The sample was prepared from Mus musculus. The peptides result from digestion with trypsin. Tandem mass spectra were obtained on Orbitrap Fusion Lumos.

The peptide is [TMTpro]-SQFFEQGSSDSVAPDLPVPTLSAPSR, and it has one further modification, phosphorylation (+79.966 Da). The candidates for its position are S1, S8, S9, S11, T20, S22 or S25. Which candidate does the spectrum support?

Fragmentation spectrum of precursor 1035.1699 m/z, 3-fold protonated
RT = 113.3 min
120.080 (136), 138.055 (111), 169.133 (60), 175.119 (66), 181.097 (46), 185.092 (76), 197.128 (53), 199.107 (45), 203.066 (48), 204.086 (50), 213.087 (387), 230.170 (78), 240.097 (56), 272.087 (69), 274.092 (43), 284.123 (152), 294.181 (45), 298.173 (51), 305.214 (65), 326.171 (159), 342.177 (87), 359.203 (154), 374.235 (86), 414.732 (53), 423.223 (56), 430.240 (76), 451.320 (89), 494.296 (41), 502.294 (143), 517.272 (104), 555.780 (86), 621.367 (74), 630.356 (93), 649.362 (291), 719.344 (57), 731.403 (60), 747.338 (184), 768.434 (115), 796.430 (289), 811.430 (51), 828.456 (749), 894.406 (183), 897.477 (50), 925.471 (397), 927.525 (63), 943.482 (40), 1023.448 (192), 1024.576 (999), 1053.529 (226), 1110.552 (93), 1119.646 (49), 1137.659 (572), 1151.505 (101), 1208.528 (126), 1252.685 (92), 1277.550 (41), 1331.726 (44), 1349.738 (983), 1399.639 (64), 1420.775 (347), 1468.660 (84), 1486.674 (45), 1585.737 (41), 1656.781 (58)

Take b(3) at 747.338, b(4) at 894.406 and b(5) at 1023.448: this evidence fits S1 and not S8. b(3) at 747.338, b(4) at 894.406 and b(5) at 1023.448 can be explained by S1 but not by S9. Agreement with b(3) at 747.338, b(4) at 894.406 and b(5) at 1023.448 is found for S1 but not for S11. It is on S1, making the peptide [TMTpro]-S[Phospho]QFFEQGSSDSVAPDLPVPTLSAPSR.

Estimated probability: 0.99
Fragment ions: 175.119 -> y(1), 359.203 -> y(3), 430.240 -> y(4), 517.272 -> y(5), 630.356 -> y(6), 731.403 -> y(7), 828.456 -> y(8), 414.732 -> y(8)++, 927.525 -> y(9), 1024.576 -> y(10), 1137.659 -> y(11), 1252.685 -> y(12), 1349.738 -> y(13), 1420.775 -> y(14), 747.338 -> b(3), 894.406 -> b(4), 1023.448 -> b(5), 1151.505 -> b(6), 1208.528 -> b(7), 342.177 -> y(3)-NH3, 811.430 -> y(8)-NH3, 1119.646 -> y(11)-H2O, 1331.726 -> y(13)-H2O, 502.294 -> b(2)-H3PO4, 649.362 -> b(3)-H3PO4, 796.430 -> b(4)-H3PO4, 925.471 -> b(5)-H3PO4, 1053.529 -> b(6)-H3PO4, 1110.552 -> b(7)-H3PO4, 1277.550 -> b(8)-H2O, 1399.639 -> b(10)-H3PO4, 1486.674 -> b(11)-H3PO4, 1585.737 -> b(12)-H3PO4, 1656.781 -> b(13)-H3PO4, 719.344 -> a(3), 169.133 -> int. PV-CO, 181.097 -> int. PT-H2O, 185.092 -> int. PS, 197.128 -> int. PV, 199.107 -> int. PT, 203.066 -> int. SD, 213.087 -> int. PD, 284.123 -> int. APD, 294.181 -> int. PVP, 298.173 -> int. VPT, 326.171 -> int. PDL, 423.223 -> int. PDLP, 120.080 -> imm F, 305.214 -> tag ion